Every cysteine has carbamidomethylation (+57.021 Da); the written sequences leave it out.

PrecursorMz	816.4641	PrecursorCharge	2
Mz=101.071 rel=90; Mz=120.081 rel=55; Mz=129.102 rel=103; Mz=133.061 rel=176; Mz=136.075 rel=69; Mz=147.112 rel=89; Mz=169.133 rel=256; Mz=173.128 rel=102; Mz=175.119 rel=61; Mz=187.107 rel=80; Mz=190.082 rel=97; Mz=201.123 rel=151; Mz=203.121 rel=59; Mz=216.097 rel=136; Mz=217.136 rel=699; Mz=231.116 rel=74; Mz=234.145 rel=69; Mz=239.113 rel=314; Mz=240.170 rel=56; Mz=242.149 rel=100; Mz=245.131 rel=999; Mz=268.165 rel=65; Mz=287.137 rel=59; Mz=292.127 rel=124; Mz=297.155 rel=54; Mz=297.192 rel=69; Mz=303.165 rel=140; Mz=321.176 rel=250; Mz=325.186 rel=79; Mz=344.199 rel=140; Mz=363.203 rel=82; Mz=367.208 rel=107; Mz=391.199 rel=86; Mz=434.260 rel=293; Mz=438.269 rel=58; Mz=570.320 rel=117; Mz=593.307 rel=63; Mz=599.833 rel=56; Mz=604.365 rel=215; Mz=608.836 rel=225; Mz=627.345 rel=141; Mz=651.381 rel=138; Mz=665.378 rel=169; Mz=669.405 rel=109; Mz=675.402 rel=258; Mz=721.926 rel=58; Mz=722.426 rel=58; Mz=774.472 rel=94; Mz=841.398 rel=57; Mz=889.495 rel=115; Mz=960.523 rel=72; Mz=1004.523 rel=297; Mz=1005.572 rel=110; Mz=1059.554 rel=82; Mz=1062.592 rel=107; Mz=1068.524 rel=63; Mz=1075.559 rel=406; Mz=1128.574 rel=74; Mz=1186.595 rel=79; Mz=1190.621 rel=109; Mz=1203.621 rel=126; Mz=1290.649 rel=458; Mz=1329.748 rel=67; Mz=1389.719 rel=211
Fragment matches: 133.06 [y1 +N], 190.08 [y2 +G], 303.17 [y3 +L], 570.32 [y6 +PGI], 627.35 [y7 +G], 239.11 [b2 +TH], 367.21 [b3 +K], 1005.57 [b9], 1062.59 [b10 +G], 608.84 [b12 2+ +PG], 1329.75 [b13 +I], 665.38 [b13 2+], 721.93 [b14 2+ +L], 599.83 [b12-H2O 2+], 722.43 [b14 2+ isotope]
Leading candidate: THKPLSVELGPGILGN
Reliability: 0.99
Elemental formula: C73H122N20O22
Mass error: +5.8 ppm
Share of listed intensity explained: 20%
From protein: V-type proton ATPase catalytic subunit A (VHA-A, O23654)
Position in protein: 85-100
Specificity: one end was not made by the enzyme
Stretches of unproven order: T1-H2, P4-L9, P11-G12

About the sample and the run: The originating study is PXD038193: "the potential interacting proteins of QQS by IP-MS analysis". Sample from Arabidopsis thaliana. Recorded for this sample: material: anthers; time: flower stage 12-15; genotype: QQS overexpression (35S:QQS-Flag); extract: anti-FLAG immunoprecipitation. Digestion was done with trypsin. Instrument and fragmentation method: LTQ, HCD.